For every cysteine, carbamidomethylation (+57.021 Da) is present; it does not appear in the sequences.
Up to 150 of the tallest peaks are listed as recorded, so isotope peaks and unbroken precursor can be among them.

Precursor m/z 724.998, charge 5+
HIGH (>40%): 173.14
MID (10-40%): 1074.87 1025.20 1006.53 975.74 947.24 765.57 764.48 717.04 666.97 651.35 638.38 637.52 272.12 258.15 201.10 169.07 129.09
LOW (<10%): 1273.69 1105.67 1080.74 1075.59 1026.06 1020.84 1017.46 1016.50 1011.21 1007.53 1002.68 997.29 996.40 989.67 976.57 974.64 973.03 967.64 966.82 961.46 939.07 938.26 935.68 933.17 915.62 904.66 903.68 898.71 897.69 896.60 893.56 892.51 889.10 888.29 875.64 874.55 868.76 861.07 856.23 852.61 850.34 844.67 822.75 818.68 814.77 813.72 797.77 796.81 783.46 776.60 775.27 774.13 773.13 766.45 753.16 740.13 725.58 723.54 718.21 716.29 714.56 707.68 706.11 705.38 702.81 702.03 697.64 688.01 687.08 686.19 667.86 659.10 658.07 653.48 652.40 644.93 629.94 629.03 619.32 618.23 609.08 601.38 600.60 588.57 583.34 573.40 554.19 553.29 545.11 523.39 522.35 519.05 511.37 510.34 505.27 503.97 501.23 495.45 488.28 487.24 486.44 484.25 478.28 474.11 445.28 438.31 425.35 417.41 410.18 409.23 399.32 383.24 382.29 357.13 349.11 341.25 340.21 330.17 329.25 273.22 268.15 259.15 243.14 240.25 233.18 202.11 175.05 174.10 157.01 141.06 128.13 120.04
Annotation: 272.12 [y2 +PR]; 409.23 [y3 +H]; 522.35 [y4 +L]; 651.35 [y5 +E]; 764.48 [y6 +I]; 892.51 [y7 +Q]; 1006.53 [y8 +N]; 1273.69 [y11 +PAV]; 637.52 [y11(2+)]; 201.10 [b2 +SI]; 258.15 [b3 +G]; 357.13 [b4 +V]; 1075.59 [b20(2+)]; 505.27 [y4-17]; 173.14 [a2]; 120.04 [immonium F]; 523.39 [y4 iso1]; 652.40 [y5 iso1]; 893.56 [y7 iso1]; 1007.53 [y8 iso1]
Ranking:
1. SIGVSNFLPEHLDRIIEATGVVPAVNQIELHPR, high, 99%
Chemical formula: C162H262N46O48; Calculated monoisotopic mass: 3619.9475 Da; Explained intensity: 36%; Measured neutral mass: 3619.954 Da; Residues whose order the peaks leave open: S1-I2, S5-G20, P23-V25, P32-R33

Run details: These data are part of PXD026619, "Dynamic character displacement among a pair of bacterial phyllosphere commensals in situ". The study's record names Rhizobium sp. Leaf68 and Sphingomonas sp. Leaf257. Proteolysis was carried out with trypsin. How were the spectra acquired? On Orbitrap Fusion, using HCD. Low-resolution MS/MS; allow 0.5 m/z on fragment masses.